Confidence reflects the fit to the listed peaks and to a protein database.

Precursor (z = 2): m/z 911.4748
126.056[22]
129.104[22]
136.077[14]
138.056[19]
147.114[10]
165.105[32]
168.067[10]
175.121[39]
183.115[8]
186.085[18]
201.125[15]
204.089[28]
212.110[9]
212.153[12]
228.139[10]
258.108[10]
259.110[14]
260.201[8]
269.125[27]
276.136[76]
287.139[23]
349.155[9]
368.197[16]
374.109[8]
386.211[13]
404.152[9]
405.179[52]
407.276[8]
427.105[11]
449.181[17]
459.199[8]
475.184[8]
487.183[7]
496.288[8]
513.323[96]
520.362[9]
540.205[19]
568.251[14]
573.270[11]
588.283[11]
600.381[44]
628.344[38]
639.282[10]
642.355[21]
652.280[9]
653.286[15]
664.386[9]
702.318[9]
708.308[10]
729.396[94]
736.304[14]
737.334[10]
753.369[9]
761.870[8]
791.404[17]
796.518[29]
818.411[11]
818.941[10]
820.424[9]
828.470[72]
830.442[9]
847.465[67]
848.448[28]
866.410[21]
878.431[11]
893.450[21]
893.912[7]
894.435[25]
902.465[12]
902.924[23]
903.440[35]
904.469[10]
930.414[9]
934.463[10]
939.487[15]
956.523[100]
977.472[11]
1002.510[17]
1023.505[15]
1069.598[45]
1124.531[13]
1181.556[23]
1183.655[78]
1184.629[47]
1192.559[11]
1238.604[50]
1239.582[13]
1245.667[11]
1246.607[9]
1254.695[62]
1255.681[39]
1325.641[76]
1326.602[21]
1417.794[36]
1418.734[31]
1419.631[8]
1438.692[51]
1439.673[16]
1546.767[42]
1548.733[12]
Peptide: FQEYANLQVSEPQIR, probability 99%
Modifications: none | Monoisotopic mass: 1820.9057 Da | Matched intensity: 39% | Source protein: Protein O-glucosyltransferase 2 (POGLUT2, Q6UW63) | Peptide ends: one end was not made by the enzyme | Residues the ladder does not order: F1-Q2, P12-I14
Peak annotations: y8+ (956.523), y4+ (513.323), y6+ (729.396), y10+ (1183.655), b2+ (276.136), y7+ (828.470), y11+ (1254.695), b3+ (405.179), y9+ (1069.598), y13+ (1546.767), y1+ (175.121), y5+ (642.355), b7+ (866.410), y8-NH3+ (939.487), b6-NH3+ (736.304), b2-NH3+ (259.110), imm Y (136.077), b4+ (568.251), parent-H2O++ (902.465), b5+ (639.282), YAN internal (349.155), y4-NH3+ (496.288)

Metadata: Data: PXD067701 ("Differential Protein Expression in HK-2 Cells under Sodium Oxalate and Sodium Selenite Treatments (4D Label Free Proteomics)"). Origin (species): Homo sapiens. Recorded for this sample: strain: HK-2; material: cells; treatment: sodium oxalate. Digestion enzyme: trypsin. The measurements used Q Exactive as the mass spectrometer and HCD for fragmentation.